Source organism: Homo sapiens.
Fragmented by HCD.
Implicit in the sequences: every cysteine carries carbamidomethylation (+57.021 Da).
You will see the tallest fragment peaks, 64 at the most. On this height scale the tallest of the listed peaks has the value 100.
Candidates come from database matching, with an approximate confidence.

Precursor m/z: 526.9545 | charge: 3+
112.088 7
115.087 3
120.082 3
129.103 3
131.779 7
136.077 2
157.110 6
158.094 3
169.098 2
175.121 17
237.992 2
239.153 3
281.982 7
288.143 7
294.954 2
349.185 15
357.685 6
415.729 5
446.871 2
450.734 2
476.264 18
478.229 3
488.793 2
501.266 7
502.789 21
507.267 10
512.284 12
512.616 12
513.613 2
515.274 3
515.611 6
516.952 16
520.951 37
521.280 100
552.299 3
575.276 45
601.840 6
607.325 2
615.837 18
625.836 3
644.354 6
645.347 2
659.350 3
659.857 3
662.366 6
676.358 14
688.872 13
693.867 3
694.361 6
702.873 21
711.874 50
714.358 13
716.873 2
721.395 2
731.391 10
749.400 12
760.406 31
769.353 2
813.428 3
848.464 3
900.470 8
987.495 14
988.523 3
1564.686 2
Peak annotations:
y1 +R 175.121
y3 +SS 349.185
y4 +E 478.229
y5 +P 575.276
y5(2+) 288.143
y6 +R 731.391
y7(2+) +V 415.729
y10(2+) +VSS 552.299
y11(2+) +F 625.836
y12(2+) +T 676.358
y13(2+) +A 711.874
b4 476.264
b6 +VS 662.366
b7 +S 749.400
b8 +V 848.464
b9(2+) +R 502.789
b11(2+) +PE 615.837
b12(2+) +S 659.350
b13(2+) +S 702.873
y1-H2O 157.110
y1-NH3 158.094
y6-NH3 714.358
y6-NH3(2+) 357.685
y7-NH3 813.428
y8-NH3 900.470
y8-NH3(2+) 450.734
y9-NH3 987.495
b6-H2O 644.354
b6-NH3 645.347
b11-NH3(2+) 607.325
b13-H2O(2+) 693.867
b13-NH3(2+) 694.361
parent-H2O(3+) 520.951
parent-NH3(3+) 521.280
immonium R-NH3 112.088
immonium F 120.082
b12(2+) 13C 659.857
Ranked matches:
1. RATFVSSVRPESSR, 99%
Modified residues: none; Elemental formula: C66H111N23O22; Matched intensity: 75%; Protein match: Taperin (TPRN, Q4KMQ1); Species: Homo sapiens; Precursor neutral mass: 1577.842 Da; Residues whose order the peaks leave open: V5-S6